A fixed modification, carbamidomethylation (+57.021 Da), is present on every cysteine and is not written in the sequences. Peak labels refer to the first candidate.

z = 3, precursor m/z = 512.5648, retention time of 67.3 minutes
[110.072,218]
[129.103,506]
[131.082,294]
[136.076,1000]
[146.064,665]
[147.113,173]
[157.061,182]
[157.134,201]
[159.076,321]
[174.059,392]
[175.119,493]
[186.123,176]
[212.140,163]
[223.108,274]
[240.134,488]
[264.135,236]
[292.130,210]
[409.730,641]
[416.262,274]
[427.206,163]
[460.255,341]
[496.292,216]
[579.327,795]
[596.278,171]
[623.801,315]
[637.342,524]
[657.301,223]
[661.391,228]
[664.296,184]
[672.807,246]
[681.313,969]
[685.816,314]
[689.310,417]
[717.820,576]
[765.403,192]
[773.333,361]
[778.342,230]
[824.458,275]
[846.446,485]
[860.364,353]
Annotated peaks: 136.076 is immonium Y, 717.820 is y13 2+, 129.103 is y1-H2O, 689.310 is y12 2+, 159.076 is b2, 685.816 is y13-CH4SO 2+, 131.082 is a2, 778.342 is y7, 110.072 is immonium H, 664.296 is y6, 147.113 is y1, 596.278 is y10 2+
Peptide call: TGGEYHLNSPDM[+15.9949]AK [very likely, 90%]
Modified residues: oxidation on M12
Elemental formula: C64H98N18O24S
Theoretical neutral mass: 1534.6722 Da
Mass error: +0.2 ppm
Explained intensity: 30%
Backbone bonds with an ion: 6 of 13
Precursor neutral mass: 1534.673 Da
Residues whose order the peaks leave open: G3-E4, Y5-L7, S9-A13

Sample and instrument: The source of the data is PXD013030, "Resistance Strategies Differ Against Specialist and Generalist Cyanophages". Digestion: trypsin. Data were collected with HCD fragmentation on Q Exactive.